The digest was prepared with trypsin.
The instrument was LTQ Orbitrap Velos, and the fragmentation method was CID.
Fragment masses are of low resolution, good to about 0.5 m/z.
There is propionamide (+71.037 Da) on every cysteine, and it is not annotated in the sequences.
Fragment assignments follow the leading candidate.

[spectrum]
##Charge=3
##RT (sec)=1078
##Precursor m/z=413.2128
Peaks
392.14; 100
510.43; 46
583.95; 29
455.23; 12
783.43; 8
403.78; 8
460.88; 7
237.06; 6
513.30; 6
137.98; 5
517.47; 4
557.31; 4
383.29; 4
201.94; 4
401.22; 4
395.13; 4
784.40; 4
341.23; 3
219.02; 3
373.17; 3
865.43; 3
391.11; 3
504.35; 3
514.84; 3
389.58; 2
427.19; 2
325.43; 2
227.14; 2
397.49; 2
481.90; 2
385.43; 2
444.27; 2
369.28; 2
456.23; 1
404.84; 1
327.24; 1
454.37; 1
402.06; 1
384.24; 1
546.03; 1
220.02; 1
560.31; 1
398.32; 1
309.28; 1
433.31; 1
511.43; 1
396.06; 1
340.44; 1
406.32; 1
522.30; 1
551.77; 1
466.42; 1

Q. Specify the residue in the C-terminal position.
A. Lysine (K)

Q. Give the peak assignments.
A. 373.17 [y3 +PEK], 557.31 [y5 +IA], 783.43 [y7 +PE], 392.14 [y7^2], 460.88 [y8^2 +H], 510.43 [y9^2 +V], 583.95 [y10^2 +M[+15.9949]], 219.02 [b2 +AM[+15.9949]], 455.23 [b4 +VH], 341.23 [b6^2 +PE], 865.43 [b8 +IA], 383.29 [y7-H2O^2], 456.23 [b4 isotope], 784.40 [y7 isotope]

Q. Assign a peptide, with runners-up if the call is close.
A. AM[+15.9949]VHPEIAPEK
Est. probability: 99%
Other candidates: nothing close

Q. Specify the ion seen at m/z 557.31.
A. The peak at m/z 557.31 is the ion y5, which here means the last 5 residues (IAPEK), charge 1+.

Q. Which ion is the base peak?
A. The signal at m/z 392.14 is annotated y7^2: the last 7 residues (PEIAPEK), charge 2+.